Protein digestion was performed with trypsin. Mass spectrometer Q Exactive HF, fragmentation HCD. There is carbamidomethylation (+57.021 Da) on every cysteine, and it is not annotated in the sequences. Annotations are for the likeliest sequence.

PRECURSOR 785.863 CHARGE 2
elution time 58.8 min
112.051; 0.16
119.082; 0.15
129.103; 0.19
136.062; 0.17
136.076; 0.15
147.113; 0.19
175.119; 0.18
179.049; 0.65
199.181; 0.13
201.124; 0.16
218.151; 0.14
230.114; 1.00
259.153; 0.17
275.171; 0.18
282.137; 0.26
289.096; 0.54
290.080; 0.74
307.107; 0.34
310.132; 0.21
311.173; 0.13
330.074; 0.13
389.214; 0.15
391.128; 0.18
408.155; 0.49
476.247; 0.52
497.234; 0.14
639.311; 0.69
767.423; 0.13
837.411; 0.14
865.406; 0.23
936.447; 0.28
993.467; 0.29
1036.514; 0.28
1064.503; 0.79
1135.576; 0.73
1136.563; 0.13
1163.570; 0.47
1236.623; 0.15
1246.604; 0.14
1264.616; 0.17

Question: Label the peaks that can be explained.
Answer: 136.08 is immonium Y, 179.05 is y1, 201.12 is internal TV, 230.11 is internal TQ, 289.10 is y2-18, 290.08 is y2-17, 307.11 is y2, 391.13 is y3-17, 408.16 is y3, 497.23 is b9^2+, 837.41 is a7, 865.41 is b7, 936.45 is b8, 993.47 is b9, 1036.51 is a10, 1064.50 is b10, 1135.58 is a11, 1163.57 is b11, 1236.62 is a12, 1246.60 is b12-18, 1264.62 is b12

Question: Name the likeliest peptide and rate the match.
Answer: EYRDTTVAGAVTQC
Reliability: 0.99

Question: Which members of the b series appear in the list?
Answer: b7, b8, b9, b10, b11 and b12.

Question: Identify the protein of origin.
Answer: Large ribosomal subunit protein eL20 (rpl-18A, O44480, Caenorhabditis elegans), residues 99 to 112.

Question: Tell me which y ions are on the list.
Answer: y1, y2 and y3.